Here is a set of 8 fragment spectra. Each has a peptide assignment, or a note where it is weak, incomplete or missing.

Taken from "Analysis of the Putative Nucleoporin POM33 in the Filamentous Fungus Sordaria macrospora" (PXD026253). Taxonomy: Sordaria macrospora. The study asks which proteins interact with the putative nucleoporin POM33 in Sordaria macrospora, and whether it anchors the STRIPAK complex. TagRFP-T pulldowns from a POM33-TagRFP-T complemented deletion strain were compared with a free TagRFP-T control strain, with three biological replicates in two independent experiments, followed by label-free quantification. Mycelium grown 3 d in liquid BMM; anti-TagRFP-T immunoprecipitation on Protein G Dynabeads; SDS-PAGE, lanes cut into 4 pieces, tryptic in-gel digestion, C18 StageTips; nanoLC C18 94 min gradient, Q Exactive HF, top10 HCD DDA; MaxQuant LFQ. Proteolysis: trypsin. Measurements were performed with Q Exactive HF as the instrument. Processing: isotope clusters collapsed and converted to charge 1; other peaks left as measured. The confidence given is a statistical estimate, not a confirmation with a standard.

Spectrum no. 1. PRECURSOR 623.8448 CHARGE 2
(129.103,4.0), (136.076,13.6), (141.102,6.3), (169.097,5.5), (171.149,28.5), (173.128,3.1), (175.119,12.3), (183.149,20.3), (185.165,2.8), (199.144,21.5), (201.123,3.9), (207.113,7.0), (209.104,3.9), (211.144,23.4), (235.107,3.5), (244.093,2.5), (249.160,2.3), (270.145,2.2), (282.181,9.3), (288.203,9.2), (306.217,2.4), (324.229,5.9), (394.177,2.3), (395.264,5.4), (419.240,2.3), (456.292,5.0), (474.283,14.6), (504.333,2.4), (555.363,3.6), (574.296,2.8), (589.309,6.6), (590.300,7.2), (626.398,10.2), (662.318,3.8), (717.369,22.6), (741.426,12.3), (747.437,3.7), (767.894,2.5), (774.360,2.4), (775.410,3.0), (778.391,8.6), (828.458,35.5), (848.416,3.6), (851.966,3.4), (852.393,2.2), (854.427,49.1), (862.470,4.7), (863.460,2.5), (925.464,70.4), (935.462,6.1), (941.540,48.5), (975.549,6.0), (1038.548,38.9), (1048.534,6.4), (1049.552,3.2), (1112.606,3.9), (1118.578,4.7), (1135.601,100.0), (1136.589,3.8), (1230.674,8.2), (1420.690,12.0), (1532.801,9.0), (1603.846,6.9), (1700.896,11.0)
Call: no peptide assigned
Precursor neutral mass: 1245.675 Da

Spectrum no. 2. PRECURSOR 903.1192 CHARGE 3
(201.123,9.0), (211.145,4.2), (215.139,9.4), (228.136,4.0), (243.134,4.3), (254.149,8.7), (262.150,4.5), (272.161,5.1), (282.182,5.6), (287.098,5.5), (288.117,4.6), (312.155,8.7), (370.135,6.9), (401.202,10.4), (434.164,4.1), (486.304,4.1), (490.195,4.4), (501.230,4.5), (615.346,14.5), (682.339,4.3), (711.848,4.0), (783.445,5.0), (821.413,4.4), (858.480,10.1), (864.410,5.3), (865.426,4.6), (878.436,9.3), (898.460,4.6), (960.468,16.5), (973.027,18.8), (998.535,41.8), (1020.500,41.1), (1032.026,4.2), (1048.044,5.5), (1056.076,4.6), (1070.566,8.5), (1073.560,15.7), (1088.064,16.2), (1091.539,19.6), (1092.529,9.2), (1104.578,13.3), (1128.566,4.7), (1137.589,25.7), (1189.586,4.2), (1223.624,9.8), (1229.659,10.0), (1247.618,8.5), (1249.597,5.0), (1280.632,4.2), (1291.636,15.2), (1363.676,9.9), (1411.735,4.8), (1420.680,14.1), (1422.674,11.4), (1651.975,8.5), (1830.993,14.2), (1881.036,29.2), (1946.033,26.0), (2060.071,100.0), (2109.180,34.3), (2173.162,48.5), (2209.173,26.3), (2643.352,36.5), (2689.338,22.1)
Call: not identified
Precursor neutral mass: 2706.336 Da

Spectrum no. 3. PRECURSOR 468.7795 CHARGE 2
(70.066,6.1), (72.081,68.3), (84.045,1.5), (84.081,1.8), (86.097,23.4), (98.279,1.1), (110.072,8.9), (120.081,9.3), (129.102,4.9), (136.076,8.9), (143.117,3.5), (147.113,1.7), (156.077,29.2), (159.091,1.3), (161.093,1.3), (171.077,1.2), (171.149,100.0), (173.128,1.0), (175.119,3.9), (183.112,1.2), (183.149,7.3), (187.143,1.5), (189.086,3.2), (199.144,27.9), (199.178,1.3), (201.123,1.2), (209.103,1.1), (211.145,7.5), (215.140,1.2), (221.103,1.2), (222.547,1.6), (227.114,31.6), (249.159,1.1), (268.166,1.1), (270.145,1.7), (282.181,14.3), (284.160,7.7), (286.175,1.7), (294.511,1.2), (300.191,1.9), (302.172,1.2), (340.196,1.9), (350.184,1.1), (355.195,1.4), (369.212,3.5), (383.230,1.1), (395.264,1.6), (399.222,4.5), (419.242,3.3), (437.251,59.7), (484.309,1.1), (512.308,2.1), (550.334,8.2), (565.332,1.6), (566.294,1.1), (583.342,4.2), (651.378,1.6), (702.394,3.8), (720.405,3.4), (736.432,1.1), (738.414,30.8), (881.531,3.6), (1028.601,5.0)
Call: unassigned
Precursor neutral mass: 935.544 Da

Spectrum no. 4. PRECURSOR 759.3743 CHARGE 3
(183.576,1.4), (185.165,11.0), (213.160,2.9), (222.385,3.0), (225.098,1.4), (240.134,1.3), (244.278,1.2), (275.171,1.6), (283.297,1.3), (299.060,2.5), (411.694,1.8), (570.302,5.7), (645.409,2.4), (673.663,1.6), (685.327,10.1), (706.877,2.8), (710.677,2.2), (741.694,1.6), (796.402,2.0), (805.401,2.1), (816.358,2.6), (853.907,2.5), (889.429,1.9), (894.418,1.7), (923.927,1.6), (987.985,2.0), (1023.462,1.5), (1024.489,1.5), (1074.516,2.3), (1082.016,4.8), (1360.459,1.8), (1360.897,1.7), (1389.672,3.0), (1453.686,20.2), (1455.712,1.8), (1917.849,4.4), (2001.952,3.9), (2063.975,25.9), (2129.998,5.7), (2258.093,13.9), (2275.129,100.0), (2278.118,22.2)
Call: LVDLESEFHHLTGLSSSNYK
How sure: 0.30
Precursor neutral mass: 2275.101 Da
Ion assignments:
(183.576,1.4) <unassigned>, (185.165,11.0) <a2>, (213.160,2.9) <b2>, (222.385,3.0) <unassigned>, (225.098,1.4) <unassigned>, (240.134,1.3) <unassigned>, (244.278,1.2) <unassigned>, (275.171,1.6) <unassigned>, (283.297,1.3) <unassigned>, (299.060,2.5) <unassigned>, (411.694,1.8) <unassigned>, (570.302,5.7) <b5>, (645.409,2.4) <unassigned>, (673.663,1.6) <unassigned>, (685.327,10.1) <y6>, (706.877,2.8) <unassigned>, (710.677,2.2) <unassigned>, (741.694,1.6) <unassigned>, (796.402,2.0) <b14^2>, (805.401,2.1) <unassigned>, (816.358,2.6) <unassigned>, (853.907,2.5) <y15^2>, (889.429,1.9) <unassigned>, (894.418,1.7) <unassigned>, (923.927,1.6) <unassigned>, (987.985,2.0) <unassigned>, (1023.462,1.5) <y18-18^2>, (1024.489,1.5) <unassigned>, (1074.516,2.3) <unassigned>, (1082.016,4.8) <y19^2>, (1360.459,1.8) <unassigned>, (1360.897,1.7) <unassigned>, (1389.672,3.0) <unassigned>, (1453.686,20.2) <unassigned>, (1455.712,1.8) <unassigned>, (1917.849,4.4) <unassigned>, (2001.952,3.9) <unassigned>, (2063.975,25.9) <y18>, (2129.998,5.7) <b19>, (2258.093,13.9) <unassigned>, (2275.129,100.0) <unassigned>, (2278.118,22.2) <unassigned>

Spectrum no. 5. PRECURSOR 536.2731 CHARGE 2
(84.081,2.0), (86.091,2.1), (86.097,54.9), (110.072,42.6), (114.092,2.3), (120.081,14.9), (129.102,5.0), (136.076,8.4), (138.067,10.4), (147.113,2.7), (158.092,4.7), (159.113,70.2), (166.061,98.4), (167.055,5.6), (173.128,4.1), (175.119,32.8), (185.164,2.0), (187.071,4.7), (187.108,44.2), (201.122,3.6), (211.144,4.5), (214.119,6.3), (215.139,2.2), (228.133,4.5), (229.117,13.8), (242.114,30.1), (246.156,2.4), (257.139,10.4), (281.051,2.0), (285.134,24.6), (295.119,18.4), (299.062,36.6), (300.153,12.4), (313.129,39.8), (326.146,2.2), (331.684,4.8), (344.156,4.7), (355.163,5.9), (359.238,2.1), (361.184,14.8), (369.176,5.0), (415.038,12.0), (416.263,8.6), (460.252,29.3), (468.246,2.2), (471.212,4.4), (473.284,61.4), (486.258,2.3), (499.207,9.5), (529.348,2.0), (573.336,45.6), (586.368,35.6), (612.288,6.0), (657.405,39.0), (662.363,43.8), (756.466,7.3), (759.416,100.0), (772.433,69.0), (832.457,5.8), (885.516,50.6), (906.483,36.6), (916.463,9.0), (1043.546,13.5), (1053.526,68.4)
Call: LMKSNHDAR
How sure: 0.35
Precursor neutral mass: 1070.532 Da
Ion assignments:
(84.081,2.0) <immonium K-17>, (86.091,2.1) <unassigned>, (86.097,54.9) <immonium L/I>, (110.072,42.6) <immonium H>, (114.092,2.3) <unassigned>, (120.081,14.9) <unassigned>, (129.102,5.0) <unassigned>, (136.076,8.4) <unassigned>, (138.067,10.4) <unassigned>, (147.113,2.7) <unassigned>, (158.092,4.7) <y1-17>, (159.113,70.2) <unassigned>, (166.061,98.4) <unassigned>, (167.055,5.6) <unassigned>, (173.128,4.1) <unassigned>, (175.119,32.8) <y1>, (185.164,2.0) <unassigned>, (187.071,4.7) <unassigned>, (187.108,44.2) <unassigned>, (201.122,3.6) <unassigned>, (211.144,4.5) <unassigned>, (214.119,6.3) <unassigned>, (215.139,2.2) <unassigned>, (228.133,4.5) <unassigned>, (229.117,13.8) <unassigned>, (242.114,30.1) <unassigned>, (246.156,2.4) <y2>, (257.139,10.4) <unassigned>, (281.051,2.0) <unassigned>, (285.134,24.6) <unassigned>, (295.119,18.4) <unassigned>, (299.062,36.6) <unassigned>, (300.153,12.4) <unassigned>, (313.129,39.8) <unassigned>, (326.146,2.2) <unassigned>, (331.684,4.8) <unassigned>, (344.156,4.7) <y3-17>, (355.163,5.9) <unassigned>, (359.238,2.1) <unassigned>, (361.184,14.8) <y3>, (369.176,5.0) <unassigned>, (415.038,12.0) <unassigned>, (416.263,8.6) <unassigned>, (460.252,29.3) <b4>, (468.246,2.2) <unassigned>, (471.212,4.4) <y8-17^2>, (473.284,61.4) <unassigned>, (486.258,2.3) <unassigned>, (499.207,9.5) <unassigned>, (529.348,2.0) <unassigned>, (573.336,45.6) <unassigned>, (586.368,35.6) <unassigned>, (612.288,6.0) <y5>, (657.405,39.0) <unassigned>, (662.363,43.8) <unassigned>, (756.466,7.3) <unassigned>, (759.416,100.0) <unassigned>, (772.433,69.0) <unassigned>, (832.457,5.8) <unassigned>, (885.516,50.6) <unassigned>, (906.483,36.6) <unassigned>, (916.463,9.0) <unassigned>, (1043.546,13.5) <unassigned>, (1053.526,68.4) <unassigned>

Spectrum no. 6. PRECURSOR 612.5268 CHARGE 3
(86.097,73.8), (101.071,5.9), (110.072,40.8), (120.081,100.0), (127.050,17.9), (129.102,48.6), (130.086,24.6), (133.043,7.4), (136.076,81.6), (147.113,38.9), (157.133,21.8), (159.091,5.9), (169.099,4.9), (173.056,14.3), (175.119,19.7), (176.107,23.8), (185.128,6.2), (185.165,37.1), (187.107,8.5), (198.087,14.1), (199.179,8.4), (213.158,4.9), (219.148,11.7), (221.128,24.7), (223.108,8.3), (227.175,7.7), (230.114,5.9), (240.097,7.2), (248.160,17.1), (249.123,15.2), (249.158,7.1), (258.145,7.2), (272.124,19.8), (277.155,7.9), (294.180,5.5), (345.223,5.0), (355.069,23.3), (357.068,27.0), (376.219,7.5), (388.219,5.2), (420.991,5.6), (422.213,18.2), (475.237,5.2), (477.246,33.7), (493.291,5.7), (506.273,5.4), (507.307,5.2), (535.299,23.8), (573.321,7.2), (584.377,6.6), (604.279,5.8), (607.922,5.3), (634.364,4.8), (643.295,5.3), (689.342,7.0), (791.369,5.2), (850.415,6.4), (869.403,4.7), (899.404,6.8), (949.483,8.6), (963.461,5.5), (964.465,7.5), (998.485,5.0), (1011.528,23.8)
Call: no reliable match
Precursor neutral mass: 1834.559 Da

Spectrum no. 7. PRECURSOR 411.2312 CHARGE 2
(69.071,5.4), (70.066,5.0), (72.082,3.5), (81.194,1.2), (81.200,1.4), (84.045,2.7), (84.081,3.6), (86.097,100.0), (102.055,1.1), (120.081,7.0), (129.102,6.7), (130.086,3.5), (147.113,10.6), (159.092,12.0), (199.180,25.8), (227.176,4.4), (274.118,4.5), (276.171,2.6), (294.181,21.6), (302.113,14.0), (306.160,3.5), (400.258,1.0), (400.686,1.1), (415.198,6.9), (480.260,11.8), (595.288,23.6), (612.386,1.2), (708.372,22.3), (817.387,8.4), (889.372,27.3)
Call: unassigned
Precursor neutral mass: 820.448 Da

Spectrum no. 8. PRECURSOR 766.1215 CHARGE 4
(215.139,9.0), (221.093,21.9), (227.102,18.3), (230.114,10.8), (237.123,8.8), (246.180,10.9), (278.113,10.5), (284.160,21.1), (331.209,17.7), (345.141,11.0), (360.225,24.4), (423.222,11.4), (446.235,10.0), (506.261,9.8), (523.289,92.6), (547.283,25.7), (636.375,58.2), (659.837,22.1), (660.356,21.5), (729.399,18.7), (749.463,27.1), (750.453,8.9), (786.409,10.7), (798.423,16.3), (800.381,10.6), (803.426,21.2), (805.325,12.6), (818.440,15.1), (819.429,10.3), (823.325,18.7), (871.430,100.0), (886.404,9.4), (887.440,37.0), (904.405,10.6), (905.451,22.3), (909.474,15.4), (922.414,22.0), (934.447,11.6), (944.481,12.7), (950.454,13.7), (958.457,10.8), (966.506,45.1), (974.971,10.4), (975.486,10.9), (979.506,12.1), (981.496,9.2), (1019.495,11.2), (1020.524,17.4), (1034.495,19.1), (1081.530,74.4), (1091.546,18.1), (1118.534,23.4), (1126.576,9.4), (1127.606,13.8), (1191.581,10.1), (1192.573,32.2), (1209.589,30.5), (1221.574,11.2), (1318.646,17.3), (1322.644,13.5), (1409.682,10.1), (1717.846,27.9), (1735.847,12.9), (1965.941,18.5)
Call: unassigned
Precursor neutral mass: 3060.457 Da